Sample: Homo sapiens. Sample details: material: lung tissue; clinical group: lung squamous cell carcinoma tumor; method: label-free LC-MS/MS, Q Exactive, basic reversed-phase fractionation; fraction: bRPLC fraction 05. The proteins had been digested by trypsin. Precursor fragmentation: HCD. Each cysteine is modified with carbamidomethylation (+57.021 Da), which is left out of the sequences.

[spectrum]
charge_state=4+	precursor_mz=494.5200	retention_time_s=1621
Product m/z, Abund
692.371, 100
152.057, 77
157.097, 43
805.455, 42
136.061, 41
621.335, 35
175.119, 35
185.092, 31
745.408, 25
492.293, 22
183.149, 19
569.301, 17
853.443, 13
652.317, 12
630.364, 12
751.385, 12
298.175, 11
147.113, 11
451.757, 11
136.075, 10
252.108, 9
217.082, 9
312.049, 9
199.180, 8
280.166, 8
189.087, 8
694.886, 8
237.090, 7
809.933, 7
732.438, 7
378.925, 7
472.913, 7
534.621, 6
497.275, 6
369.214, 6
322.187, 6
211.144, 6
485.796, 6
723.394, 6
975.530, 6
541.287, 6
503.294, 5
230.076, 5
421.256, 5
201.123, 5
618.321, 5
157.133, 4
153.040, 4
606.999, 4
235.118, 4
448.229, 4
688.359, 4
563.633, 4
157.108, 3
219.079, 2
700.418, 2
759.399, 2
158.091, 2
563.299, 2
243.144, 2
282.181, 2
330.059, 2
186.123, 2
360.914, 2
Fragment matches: 175.119 (y1) | 503.294 (y4) | 618.321 (y5) | 975.530 (y8) | 630.364 (y10(2+)) | 694.886 (y11(2+)) | 745.408 (y12(2+)) | 497.275 (y12(3+)) | 809.933 (y13(2+)) | 853.443 (y14(2+)) | 569.301 (y14(3+)) | 606.999 (y15(3+)) | 157.097 (b1) | 157.108 (y1-H2O) | 158.091 (y1-NH3) | 243.144 (y4-H2O(2+))
Top candidate: (+43.01)-LLSETEKRPFIDEAKR 0.99
PTMs: carbamylation on the N-terminus | Chemical formula: C86H143N25O28 | Theoretical neutral mass: 1974.0534 Da | Mass error: -1.3 ppm | Explained intensity: 24% | Protein's organism: Homo sapiens | Observed mass: 1974.051 Da | Order not shown by the fragments: K7-R8, P9-I11, E13-K15